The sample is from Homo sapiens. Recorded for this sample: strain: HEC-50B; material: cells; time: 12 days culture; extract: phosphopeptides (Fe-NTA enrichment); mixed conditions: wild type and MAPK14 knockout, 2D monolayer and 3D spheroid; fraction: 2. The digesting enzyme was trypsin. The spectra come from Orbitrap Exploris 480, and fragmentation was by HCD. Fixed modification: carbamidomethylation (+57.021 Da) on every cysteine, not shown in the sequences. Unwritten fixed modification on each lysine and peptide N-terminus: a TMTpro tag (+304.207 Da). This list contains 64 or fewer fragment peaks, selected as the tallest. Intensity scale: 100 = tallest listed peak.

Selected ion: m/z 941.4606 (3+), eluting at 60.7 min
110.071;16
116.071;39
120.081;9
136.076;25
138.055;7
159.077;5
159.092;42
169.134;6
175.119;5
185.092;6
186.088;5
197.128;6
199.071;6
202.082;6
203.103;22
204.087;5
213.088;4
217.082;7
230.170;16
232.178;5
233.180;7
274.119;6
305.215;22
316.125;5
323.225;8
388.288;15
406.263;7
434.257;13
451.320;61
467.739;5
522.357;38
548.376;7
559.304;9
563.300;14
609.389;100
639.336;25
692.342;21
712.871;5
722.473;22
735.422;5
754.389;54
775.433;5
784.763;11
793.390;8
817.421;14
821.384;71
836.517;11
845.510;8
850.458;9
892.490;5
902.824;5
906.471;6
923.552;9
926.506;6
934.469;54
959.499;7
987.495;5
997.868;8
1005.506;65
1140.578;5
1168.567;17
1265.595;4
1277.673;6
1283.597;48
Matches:
#1 EEEELAYDWSDNNSNISAK: high
Modifications: only the fixed ones
Mass error: +2.1 ppm
Bond coverage: 14 of 18
Protein match: Microtubule-actin cross-linking factor 1, isoforms 1/2/3/4/5 (MACF1, Q9UPN3)
Taxon: Homo sapiens
Stretches of unproven order: W9-N13
Annotated peaks: imm. Y = 136.076; int SA = 159.077; imm. W = 159.092; int NS = 202.082; int WS = 274.119; tag ion = 305.215; int NNS = 316.125; a1 = 406.263; b1 = 434.257; y1 = 451.320; y2 = 522.357; b2 = 563.300; y3 = 609.389; b3 = 692.342; y4 = 722.473; a4 = 793.390; b4 = 821.384; y5 = 836.517; a5 = 906.471; y6 = 923.552; b5 = 934.469; b6-H2O = 987.495; b6 = 1005.506; a7 = 1140.578; b7 = 1168.567; b8-H2O = 1265.595; b8 = 1283.597